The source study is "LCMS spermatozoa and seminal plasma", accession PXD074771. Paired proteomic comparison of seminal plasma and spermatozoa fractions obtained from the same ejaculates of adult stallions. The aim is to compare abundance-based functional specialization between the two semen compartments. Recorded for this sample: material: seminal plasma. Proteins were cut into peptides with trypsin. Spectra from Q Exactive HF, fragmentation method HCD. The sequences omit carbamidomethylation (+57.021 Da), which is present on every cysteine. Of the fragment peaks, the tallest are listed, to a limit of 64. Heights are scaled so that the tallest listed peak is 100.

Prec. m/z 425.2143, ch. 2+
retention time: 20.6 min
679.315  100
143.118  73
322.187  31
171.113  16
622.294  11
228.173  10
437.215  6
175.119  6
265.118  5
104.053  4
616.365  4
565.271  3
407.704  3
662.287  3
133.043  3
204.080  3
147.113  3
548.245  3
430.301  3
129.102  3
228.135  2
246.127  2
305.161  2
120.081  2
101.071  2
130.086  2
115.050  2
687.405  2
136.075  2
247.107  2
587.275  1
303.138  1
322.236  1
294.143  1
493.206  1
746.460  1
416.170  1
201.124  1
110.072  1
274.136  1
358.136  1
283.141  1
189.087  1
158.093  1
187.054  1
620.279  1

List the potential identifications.
1. GLGGQDFR (very strong, 99%)

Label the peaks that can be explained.
  679.315 y6
  143.118 a2
  322.187 y2
  171.113 b2
  622.294 y5
  437.215 y3
  175.119 y1
  565.271 y4
  662.287 y6-NH3
  548.245 y4-NH3
  228.135 b3
  305.161 y2-NH3
  120.081 immonium F
  101.071 immonium Q
  115.050 int. GG
  303.138 y5-NH3(2+)
  274.136 y4-H2O(2+)
  358.136 int. GGQD
  283.141 y4(2+)
  158.093 y1-NH3

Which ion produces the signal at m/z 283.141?
You are looking at y4(2+) at m/z 283.141, which corresponds to the last 4 residues (QDFR), charge 2+.